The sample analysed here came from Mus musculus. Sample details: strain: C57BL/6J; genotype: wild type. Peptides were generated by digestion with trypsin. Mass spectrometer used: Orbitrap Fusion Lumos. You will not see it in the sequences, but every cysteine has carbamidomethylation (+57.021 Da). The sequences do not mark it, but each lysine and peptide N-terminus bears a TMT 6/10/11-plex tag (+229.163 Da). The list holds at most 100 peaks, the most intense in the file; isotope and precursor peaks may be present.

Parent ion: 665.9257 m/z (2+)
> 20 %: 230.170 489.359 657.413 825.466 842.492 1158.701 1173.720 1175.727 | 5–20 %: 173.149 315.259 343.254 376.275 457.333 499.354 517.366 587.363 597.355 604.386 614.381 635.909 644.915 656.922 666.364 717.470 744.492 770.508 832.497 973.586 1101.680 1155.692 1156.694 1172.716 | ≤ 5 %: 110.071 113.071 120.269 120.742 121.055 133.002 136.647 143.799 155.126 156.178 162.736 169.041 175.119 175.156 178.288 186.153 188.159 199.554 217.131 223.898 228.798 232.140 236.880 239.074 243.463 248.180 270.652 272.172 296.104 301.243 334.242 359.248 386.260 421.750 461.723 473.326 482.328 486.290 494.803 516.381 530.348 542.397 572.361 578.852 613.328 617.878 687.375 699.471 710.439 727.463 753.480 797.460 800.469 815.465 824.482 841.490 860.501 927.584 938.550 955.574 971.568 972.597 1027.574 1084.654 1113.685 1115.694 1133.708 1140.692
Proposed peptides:
* IRDIDLK: firm, 98%
Modifications: only the fixed ones | Elemental formula: C54[13C]8H109N13[15N]2O16 | Calculated monoisotopic mass: 1329.8386 Da | Matched intensity: 60% | Backbone bonds with an ion: 6 of 6 | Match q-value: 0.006 | Order not fixed by the main ion series: none
Ion assignments: 230.170 whole tag, 315.259 a1, 343.254 b1, 359.248 y1-NH3, 376.275 y1, 421.750 b5++, 482.328 b2-NH3, 486.290 y6-NH3++, 489.359 y2, 494.803 y6++, 499.354 b2, 587.363 y3-NH3, 597.355 b3-NH3, 604.386 y3, 614.381 b3, 656.922 parent-H2O++, 657.413 parent-NH3++, 699.471 a4, 710.439 b4-NH3, 717.470 y4, 727.463 b4, 815.465 y5-NH3, 824.482 b5-H2O, 825.466 b5-NH3, 832.497 y5, 842.492 b5, 927.584 a6, 938.550 b6-NH3, 955.574 b6, 971.568 y6-NH3